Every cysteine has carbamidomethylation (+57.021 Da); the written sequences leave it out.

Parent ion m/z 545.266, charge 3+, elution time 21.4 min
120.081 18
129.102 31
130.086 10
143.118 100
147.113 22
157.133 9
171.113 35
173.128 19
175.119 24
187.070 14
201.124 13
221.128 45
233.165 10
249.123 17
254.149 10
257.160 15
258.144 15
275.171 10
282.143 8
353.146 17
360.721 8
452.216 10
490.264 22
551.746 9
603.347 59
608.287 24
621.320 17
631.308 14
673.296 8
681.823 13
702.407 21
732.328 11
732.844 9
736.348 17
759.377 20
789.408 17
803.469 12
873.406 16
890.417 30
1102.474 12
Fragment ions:
147.113: y1
275.171: y2
621.320: y6
736.348: y7
873.406: y8
1102.474: y10
551.746: y10^2+
608.287: y11^2+
681.823: y12^2+
171.113: b2
129.102: y1-H2O
130.086: y1-NH3
257.160: y2-H2O
258.144: y2-NH3
673.296: y12-NH3^2+
254.149: b3-H2O
143.118: a2
173.128: internal VT-CO
201.124: internal VT
221.128: internal TF-CO
249.123: internal TF
120.081: F immonium
Likeliest peptide: AVTFIDNHDTGSTQK, very high
Calculated monoisotopic mass: 1632.7744 Da
Share of listed intensity explained: 60%
Observed mass: 1632.776 Da
Peptide ends: one end was not made by the enzyme
Residues whose order the peaks leave open: A1-V2, D6-N7, T10-T13

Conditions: The sample was obtained from Olea europaea subsp. europaea. Experimental condition: strain: cultivar Galega vulgar, embryogenic line; material: conditioned culture medium (secretome). The peptides come from proteins digested with trypsin. Instrument used: Orbitrap Exploris 240.